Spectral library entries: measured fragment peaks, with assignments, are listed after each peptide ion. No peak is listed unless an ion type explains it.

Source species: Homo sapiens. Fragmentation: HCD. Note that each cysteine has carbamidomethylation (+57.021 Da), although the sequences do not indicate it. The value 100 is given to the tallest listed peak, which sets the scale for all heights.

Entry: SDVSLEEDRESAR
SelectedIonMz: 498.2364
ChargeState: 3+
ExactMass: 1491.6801
mz_values: [159.114, 173.129, 175.072, 175.119, 187.108, 201.124, 203.067, 302.135, 309.671, 333.189, 367.184, 371.157, 431.705, 462.233, 487.223, 487.718, 496.227, 552.770, 587.281, 596.286, 636.813, 637.313, 645.821, 716.338, 845.380, 974.419]
intensity_values: [1, 6, 10, 8, 4, 2, 15, 3, 13, 4, 7, 2, 6, 2, 3, 1, 14, 23, 2, 100, 2, 3, 45, 1, 2, 4]
ann: ["int(VS-CO)", "int(SL-CO)", "a2", "y1", "int(VS)", "int(SL)", "b2", "b3", "y5(2+)", "y3", "y6(2+)", "b4-H2O", "y7(2+)", "y4", "y8-H2O(2+)", "y8-NH3(2+)", "y8(2+)", "y9(2+)", "y10-H2O(2+)", "y10(2+)", "y11-H2O(2+)", "y11-NH3(2+)", "y11(2+)", "y6-NH3", "y7-NH3", "y8-NH3"]
Match confidence: near certain